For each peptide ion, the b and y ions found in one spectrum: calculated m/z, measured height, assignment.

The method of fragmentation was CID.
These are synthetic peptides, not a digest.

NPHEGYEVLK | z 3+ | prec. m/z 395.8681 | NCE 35
147.11 80 y1
175.08 63 b3²⁺
180.14 30 y3²⁺
212.10 16 b2
239.61 2 b4²⁺
244.66 64 y4²⁺
260.20 102 y2
268.12 21 b5²⁺
326.19 35 y5²⁺
349.16 50 b3
349.65 50 b6²⁺
354.70 15 y6²⁺
359.27 319 y3
414.17 36 b7²⁺
419.22 38 y7²⁺
463.70 60 b8²⁺
487.75 87 y8²⁺
488.31 242 y4
520.25 34 b9²⁺
536.28 999 y9²⁺
651.37 12 y5
698.29 15 b6
708.39 12 y6
827.33 6 b7
837.44 6 y7
926.40 9 b8

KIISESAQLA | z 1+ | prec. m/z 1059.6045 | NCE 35
331.20 3 y3
355.27 6 b3
402.23 1 y4
442.30 8 b4
489.27 1 y5
571.34 58 b5
618.31 7 y6
658.38 34 b6
705.34 17 y7
729.41 212 b7
818.43 18 y8
857.47 424 b8
931.51 4 y9
970.56 999 b9

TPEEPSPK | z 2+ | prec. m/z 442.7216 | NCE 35
147.11 13 y1
199.11 109 b2
214.63 30 y4²⁺
244.17 123 y2
279.15 1 y5²⁺
328.15 53 b3
331.20 26 y3
343.67 12 y6²⁺
392.20 999 y7²⁺
428.25 317 y4
457.19 136 b4
554.25 8 b5
557.29 83 y5
641.28 107 b6
686.34 313 y6
738.33 11 b7
783.39 67 y7

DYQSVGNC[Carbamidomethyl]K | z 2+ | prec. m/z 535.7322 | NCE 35
279.10 143 b2
289.14 9 y5²⁺
307.14 73 y2
332.66 1 y6²⁺
396.69 233 y7²⁺
407.16 151 b3
421.19 166 y3
478.21 999 y4
478.22 999 y8²⁺
494.19 124 b4
577.28 179 y5
593.26 164 b5
650.28 79 b6
664.31 601 y6
764.32 32 b7
792.37 275 y7
924.35 24 b8
955.43 1 y8

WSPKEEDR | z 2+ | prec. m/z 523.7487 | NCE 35
175.12 169 y1
250.14 4 b4²⁺
274.12 97 b2
290.15 181 y2
338.67 39 y5²⁺
371.17 7 b3
379.18 16 b6²⁺
387.19 999 y6²⁺
419.19 58 y3
430.71 200 y7²⁺
499.27 41 b4
548.23 117 y4
628.31 18 b5
676.33 45 y5
757.35 102 b6
773.38 467 y6
860.41 35 y7
872.38 117 b7

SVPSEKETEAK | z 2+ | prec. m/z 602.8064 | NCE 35
187.11 7 b2
218.15 35 y2
284.16 2 b3
289.15 1 y5²⁺
347.19 1 y3
353.19 1 y6²⁺
371.19 1 b4
379.19 1 b7²⁺
417.71 1 y7²⁺
448.24 11 y4
461.23 10 y8²⁺
494.24 2 b9²⁺
500.24 3 b5
509.76 999 y9²⁺
529.75 3 b10²⁺
559.29 12 y10²⁺
577.28 13 y5
628.33 2 b6
705.38 18 y6
757.37 7 b7
834.42 9 y7
858.42 3 b8
921.45 15 y8
987.46 42 b9
1018.51 104 y9
1058.50 9 b10

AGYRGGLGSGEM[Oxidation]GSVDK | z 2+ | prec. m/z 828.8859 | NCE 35
262.14 70 y2
292.13 2 b3
361.21 45 y3
410.21 3 b9²⁺
448.23 110 b4
448.24 110 y4
463.20 10 y9²⁺
491.71 19 y10²⁺
503.24 21 b11²⁺
505.25 94 b5
505.26 94 y5
548.25 5 y11²⁺
562.27 51 b6
576.76 25 b12²⁺
576.76 25 y12²⁺
605.27 19 b13²⁺
605.27 19 y13²⁺
648.79 44 b14²⁺
652.30 133 y6
675.36 242 b7
683.33 40 y14²⁺
698.32 34 b15²⁺
732.38 173 b8
755.83 213 b16²⁺
764.86 238 y15²⁺
781.34 32 y7
793.37 104 y16²⁺
819.41 999 b9
838.36 36 y8
876.43 57 b10
925.39 45 y9
982.41 90 y10
1005.47 418 b11
1095.50 35 y11
1152.51 147 b12
1152.52 147 y12
1209.53 130 b13
1209.54 130 y13
1296.56 106 b14
1365.64 7 y14
1395.63 191 b15
1510.66 303 b16
1528.71 65 y15

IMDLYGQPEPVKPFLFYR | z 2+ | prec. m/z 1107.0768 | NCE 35
338.18 6 y2
360.16 30 b3
473.24 11 b4
485.25 24 y3
583.84 32 y9²⁺
598.33 17 y4
636.31 29 b5
648.36 7 y10²⁺
686.35 1 b12²⁺
693.33 11 b6
696.89 63 y11²⁺
745.40 11 y5
760.92 7 y12²⁺
789.43 57 y13²⁺
808.41 2 b14²⁺
821.39 78 b7
842.46 363 y6
870.96 105 y14²⁺
918.44 13 b8
927.50 190 y15²⁺
938.49 1 b16²⁺
970.55 113 y7
985.01 83 y16²⁺
1047.48 38 b9
1050.53 33 y17²⁺
1069.62 9 y8
1144.53 1 b10
1166.67 321 y9
1243.60 28 b11
1295.71 42 y10
1371.70 25 b12
1392.77 999 y11
1468.75 5 b13
1520.83 23 y12
1577.85 125 y13
1615.82 8 b14
1728.90 14 b15
1740.91 29 y14
1853.99 1 y15
1875.97 7 b16
1969.02 2 y16

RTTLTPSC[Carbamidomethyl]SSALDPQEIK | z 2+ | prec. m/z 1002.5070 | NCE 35
359.20 5 b3
389.24 11 y3
472.29 8 b4
517.30 5 y4
544.29 8 y10²⁺
546.26 1 b10²⁺
573.34 37 b5
614.35 553 y5
624.30 4 y11²⁺
670.39 5 b6
695.84 2 b13²⁺
716.34 1 y13²⁺
729.38 21 y6
757.42 14 b7
766.87 11 y14²⁺
808.39 13 b15²⁺
823.41 10 y15²⁺
842.46 13 y7
872.91 43 b16²⁺
873.93 48 y16²⁺
913.50 18 y8
917.45 27 b8
929.45 71 b17²⁺
1087.56 6 y10
1091.52 13 b10
1162.55 27 b11
1247.59 5 y11
1275.64 62 b12
1334.63 4 y12
1390.66 999 b13
1431.68 26 y13
1487.72 4 b14
1532.73 9 y14
1615.77 16 b15
1645.81 5 y15
1744.82 48 b16
1746.86 5 y16
1857.90 13 b17

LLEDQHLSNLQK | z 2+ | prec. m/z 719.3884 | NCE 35
227.18 99 b2
275.17 54 y2
351.71 14 y6²⁺
356.22 71 b3
368.68 12 b6²⁺
388.26 72 y3
420.24 52 y7²⁺
425.23 23 b7²⁺
471.24 162 b4
484.27 71 y8²⁺
502.30 232 y4
525.76 79 b9²⁺
541.78 270 y9²⁺
582.31 134 b10²⁺
589.33 972 y5
599.30 112 b5
606.30 976 y10²⁺
646.34 115 b11²⁺
662.85 386 y11²⁺
702.41 999 y6
736.36 344 b6
839.47 610 y7
849.45 723 b7
936.48 243 b8
967.53 300 y8
1050.52 180 b9
1082.56 317 y9
1163.61 371 b10
1211.60 285 y10
1291.66 365 b11
1324.69 3 y11

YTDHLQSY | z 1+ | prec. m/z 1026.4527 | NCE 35
380.15 11 b3
397.17 13 y3
510.26 11 y4
517.20 216 b4
630.29 967 b5
647.31 278 y5
758.35 999 b6
762.34 112 y6
845.38 638 b7
863.39 73 y7